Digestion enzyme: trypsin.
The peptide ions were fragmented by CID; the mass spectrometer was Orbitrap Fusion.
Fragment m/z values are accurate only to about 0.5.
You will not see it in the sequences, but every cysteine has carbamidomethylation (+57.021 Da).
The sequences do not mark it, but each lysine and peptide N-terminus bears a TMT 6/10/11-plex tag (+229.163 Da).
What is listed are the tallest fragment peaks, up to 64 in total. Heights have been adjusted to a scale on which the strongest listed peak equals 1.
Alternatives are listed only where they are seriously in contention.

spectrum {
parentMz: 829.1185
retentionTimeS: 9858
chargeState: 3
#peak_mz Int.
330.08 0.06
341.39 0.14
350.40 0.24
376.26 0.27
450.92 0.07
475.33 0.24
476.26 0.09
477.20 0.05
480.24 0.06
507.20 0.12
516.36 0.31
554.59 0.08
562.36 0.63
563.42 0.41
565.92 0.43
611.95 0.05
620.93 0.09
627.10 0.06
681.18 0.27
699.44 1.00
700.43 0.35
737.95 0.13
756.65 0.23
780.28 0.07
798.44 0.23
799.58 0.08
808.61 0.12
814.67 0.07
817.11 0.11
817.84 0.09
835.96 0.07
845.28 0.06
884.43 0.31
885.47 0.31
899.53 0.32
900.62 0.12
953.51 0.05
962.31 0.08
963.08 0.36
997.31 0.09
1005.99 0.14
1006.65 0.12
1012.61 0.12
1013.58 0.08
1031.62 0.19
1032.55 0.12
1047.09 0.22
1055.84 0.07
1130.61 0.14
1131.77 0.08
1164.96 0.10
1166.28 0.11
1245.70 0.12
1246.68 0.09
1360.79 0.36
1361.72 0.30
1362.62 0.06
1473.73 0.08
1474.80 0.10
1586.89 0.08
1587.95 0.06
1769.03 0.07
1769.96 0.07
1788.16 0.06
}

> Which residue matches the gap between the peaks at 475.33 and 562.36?
The step is 87.03; serine (S) has residue mass 87.03 and matches it.

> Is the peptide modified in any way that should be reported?
Nope.

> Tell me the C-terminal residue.
It is lysine (K).

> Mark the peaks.
376.26 (y1 +K), 475.33 (y2 +V), 562.36 (y3 +S), 699.44 (y4 +H), 350.40 (y4^2), 798.44 (y5 +V), 899.53 (y6 +T), 1012.61 (y7 +L), 620.93 (y9^2 +DL), 1047.09 (y16^2), 480.24 (b2 +YS), 884.43 (b5 +FEQ), 1031.62 (b6 +F), 516.36 (b6^2), 1130.61 (b7 +V), 565.92 (b7^2), 1245.70 (b8 +D), 1360.79 (b9 +D), 681.18 (b9^2), 1473.73 (b10 +L), 1586.89 (b11 +L), 962.31 (b14^2 +TVH), 1005.99 (b15^2 +S), 1055.84 (b16^2 +V), 554.59 (y8-H2O^2), 611.95 (y9-H2O^2), 1769.03 (b13-H2O), 953.51 (b14-H2O^2), 476.26 (y2 13C), 700.43 (y4 13C), 799.58 (y5 13C), 900.62 (y6 13C), 1013.58 (y7 13C), 1032.55 (b6 13C), 1131.77 (b7 13C), 1246.68 (b8 13C), 1361.72 (b9 13C), 1587.95 (b11 13C), 1769.96 (b13-H2O 13C)

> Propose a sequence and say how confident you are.
YSFEQFVDDLLTVHSVK, near certain, 99%

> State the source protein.
Hydrogenase maturase (PAPYR_1252, A0ABQ8UWZ2), residues 172 to 188; it is shared, with other genes numbering 1.

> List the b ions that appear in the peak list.
b2, b5, b6, b7, b8, b9, b10, b11, b14, b15 and b16.